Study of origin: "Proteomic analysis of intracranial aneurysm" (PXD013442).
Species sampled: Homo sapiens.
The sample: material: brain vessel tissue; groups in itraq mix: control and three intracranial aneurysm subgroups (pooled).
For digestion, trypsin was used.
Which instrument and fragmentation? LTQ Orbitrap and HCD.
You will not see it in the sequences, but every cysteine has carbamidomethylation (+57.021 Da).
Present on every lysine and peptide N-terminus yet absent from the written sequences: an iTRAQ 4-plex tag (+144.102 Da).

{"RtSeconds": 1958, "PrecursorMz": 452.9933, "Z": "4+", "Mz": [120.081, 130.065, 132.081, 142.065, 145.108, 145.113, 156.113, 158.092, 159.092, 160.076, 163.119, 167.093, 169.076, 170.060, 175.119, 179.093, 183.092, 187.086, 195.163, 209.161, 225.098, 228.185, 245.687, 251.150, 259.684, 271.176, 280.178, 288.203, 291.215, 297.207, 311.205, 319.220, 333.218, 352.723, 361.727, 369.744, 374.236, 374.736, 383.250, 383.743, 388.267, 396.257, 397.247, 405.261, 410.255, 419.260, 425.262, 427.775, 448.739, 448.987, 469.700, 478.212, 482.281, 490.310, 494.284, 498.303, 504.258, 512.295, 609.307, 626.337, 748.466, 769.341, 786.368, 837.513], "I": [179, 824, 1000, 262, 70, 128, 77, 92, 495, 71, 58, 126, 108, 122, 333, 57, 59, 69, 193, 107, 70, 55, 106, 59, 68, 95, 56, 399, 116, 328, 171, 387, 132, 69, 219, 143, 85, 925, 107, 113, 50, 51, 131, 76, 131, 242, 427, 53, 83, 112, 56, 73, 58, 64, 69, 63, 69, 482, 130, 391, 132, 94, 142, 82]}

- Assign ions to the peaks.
  b4-H2O^2 at 374.736, imm(W) at 159.092, y4 at 512.295, y3 at 425.262, y2 at 288.203, y5 at 626.337, y1 at 175.119, b5^2 at 419.260, imm(F) at 120.081, y6 at 786.368, b4-H2O at 748.466, b3^2 at 333.218, b5-H2O^2 at 410.255, y5-NH3 at 609.307, b4^2 at 383.743, p-NH3^4+i at 448.987, b1^2 at 209.161, y2-NH3 at 271.176, y6-NH3 at 769.341, y1-NH3 at 158.092, p-NH3^4 at 448.739, b5 at 837.513, y7-NH3^2 at 478.212, int. SH at 225.098, y4-H2O at 494.284, b2^2 at 259.684, int. HL at 251.150

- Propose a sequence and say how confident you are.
  1. KTFTAWCNSHLR	99%

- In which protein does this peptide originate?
  Alpha-actinin-1 (ACTN1, P12814), residues 35 to 46 (not unique: other genes encoding it, 3).

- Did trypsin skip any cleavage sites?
  missed=1; after K1.

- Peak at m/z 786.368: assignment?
  At m/z 786.368 the ion is y6, which denotes the last 6 residues (CNSHLR), charge 1+.

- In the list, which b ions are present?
  b1, b2, b3, b4 and b5.